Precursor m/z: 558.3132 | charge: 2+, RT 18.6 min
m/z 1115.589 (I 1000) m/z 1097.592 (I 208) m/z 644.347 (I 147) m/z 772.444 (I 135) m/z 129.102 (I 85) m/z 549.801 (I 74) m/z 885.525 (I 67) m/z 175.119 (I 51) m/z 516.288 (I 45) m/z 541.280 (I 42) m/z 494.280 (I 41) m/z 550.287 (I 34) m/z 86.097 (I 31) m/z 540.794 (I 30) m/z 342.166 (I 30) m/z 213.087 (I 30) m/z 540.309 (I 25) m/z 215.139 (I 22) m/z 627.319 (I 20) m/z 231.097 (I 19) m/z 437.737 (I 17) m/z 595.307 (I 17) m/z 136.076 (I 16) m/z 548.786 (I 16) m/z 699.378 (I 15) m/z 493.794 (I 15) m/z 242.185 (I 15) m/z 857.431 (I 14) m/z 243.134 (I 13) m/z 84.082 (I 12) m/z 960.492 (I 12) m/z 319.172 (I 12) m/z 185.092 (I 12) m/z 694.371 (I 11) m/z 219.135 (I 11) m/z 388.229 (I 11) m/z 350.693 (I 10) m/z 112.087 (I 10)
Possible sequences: {"ETLKQQNVR": 0.99}
Mods: none | Monoisotopic mass: 1114.6095 Da | Precursor mass error: +2.1 ppm | Bond coverage: 7 of 8 | Protein's organism: Homo sapiens | Order not fixed by the main ion series: N7-V8
Peak identities: 175.119 -> y1, 388.229 -> y3, 516.288 -> y4, 644.347 -> y5, 772.444 -> y6, 885.525 -> y7, 493.794 -> y8(2+), 231.097 -> b2, 627.319 -> y5-NH3, 213.087 -> b2-H2O, 549.801 -> precursor-NH3(2+), 84.082 -> Imm-K-NH3, 86.097 -> Imm-L/I, 112.087 -> Imm-R-NH3

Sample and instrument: Species sampled: Homo sapiens. The sample: extract: MHC class I immunoprecipitated peptides. These are peptides measured without any protease digest. Instrument = orbitrap.